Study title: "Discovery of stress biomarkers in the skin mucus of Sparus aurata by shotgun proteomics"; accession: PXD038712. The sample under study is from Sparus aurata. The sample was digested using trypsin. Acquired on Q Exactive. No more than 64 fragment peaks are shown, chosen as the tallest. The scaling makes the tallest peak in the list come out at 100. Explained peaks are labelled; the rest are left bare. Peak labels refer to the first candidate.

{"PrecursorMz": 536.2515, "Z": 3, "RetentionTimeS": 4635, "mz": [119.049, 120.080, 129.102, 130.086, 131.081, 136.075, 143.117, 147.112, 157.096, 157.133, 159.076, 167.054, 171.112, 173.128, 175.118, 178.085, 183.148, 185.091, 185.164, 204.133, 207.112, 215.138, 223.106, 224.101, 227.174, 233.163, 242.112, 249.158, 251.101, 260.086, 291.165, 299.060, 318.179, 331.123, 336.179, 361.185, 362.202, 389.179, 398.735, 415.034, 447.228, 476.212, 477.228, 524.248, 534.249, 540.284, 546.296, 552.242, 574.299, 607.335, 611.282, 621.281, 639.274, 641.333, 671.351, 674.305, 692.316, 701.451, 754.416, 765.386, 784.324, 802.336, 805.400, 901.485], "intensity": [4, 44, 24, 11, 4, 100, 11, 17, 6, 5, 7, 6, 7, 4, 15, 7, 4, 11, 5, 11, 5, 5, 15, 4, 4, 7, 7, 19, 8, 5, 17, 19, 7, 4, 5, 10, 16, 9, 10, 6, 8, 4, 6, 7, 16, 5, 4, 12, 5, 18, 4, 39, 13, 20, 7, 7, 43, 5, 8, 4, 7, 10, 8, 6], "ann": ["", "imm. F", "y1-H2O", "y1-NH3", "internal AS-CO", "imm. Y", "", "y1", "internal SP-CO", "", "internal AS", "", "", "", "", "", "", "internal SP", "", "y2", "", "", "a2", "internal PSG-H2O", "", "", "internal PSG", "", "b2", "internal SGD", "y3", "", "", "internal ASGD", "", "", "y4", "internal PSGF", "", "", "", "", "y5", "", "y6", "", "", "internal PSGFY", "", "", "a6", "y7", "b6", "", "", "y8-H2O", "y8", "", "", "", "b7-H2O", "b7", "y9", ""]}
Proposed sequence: YSPSGFYIASGDASGK
Confidence: 99%
Not ruled out: -
Molecular formula: C72H103N17O25
Monoisotopic mass: 1605.7311 Da
Mass error: +1.0 ppm
Explained intensity: 65%
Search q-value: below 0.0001
Source protein: WD repeat domain 1 (WDR1, A0A671UFB5)
Residues: 67-82
Stretches of unproven order: Y1-S2, P3-F6